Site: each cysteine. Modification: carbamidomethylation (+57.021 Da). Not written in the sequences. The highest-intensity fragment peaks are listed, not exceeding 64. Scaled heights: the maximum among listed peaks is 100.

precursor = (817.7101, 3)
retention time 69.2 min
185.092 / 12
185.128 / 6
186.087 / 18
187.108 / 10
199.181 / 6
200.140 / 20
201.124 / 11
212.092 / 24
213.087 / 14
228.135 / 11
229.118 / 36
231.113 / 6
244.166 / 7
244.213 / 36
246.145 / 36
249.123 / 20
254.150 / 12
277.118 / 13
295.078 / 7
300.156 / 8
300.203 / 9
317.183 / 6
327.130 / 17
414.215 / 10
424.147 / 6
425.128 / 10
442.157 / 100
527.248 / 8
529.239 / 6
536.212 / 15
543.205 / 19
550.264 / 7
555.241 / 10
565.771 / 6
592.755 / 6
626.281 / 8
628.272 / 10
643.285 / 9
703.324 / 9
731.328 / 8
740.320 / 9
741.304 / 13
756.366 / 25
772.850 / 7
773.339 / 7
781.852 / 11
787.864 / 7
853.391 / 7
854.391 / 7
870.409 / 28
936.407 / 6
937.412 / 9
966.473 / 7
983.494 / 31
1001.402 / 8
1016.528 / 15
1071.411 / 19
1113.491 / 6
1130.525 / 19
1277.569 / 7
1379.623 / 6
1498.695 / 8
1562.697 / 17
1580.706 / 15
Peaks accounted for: y2 +NL = 246.145 | y3 +A = 317.183 | b3 +YLH = 414.215 | b4 +D = 529.239 | b5 +N = 643.285 | b6 +L = 756.366 | b7 +N = 870.409 | b8 +L = 983.494 | b9 +M(+15.99) = 1130.525 | b9²⁺ = 565.771 | b10 +M(+15.99) = 1277.569 | b13 +TTT = 1580.706 | y2-H2O = 228.135 | y2-NH3 = 229.118 | y3-NH3 = 300.156 | y8-NH3 = 854.391 | b7-NH3 = 853.391 | b8-NH3 = 966.473 | b9-NH3 = 1113.491 | b12-H2O²⁺ = 731.328 | b13-H2O = 1562.697 | b13-H2O²⁺ = 781.852 | internal-PDN = 327.130 | internal-PDND = 442.157 | internal-PDNDL = 555.241 | internal-PDNDLA = 626.281
Rank 1: YLHDNLNLM(+15.99)M(+15.99)TTTPDNDLANL (confidence 99%)
Calculated monoisotopic mass: 2450.1094 Da | Backbone bonds with an ion: 11 of 20 | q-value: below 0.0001 | Source protein: Hydroxylamine reductase, putative (EHI_004600, A0A8U0WP49) | Location: 519-539 | Taxon: Entamoeba histolytica | Neutral mass: 2450.108 Da

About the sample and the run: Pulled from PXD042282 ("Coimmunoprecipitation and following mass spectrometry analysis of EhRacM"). The sample comes from Entamoeba histolytica HM-1:IMSS. Recorded for this sample: strain: HM-1:IMSS; material: trophozoites; genotype: HA-EhRacM overexpression; treatment: DSP crosslinking; medium: BIS medium; extract: anti-HA co-immunoprecipitation eluate. The enzyme used for digestion was trypsin. Acquisition was done on Orbitrap Fusion Lumos.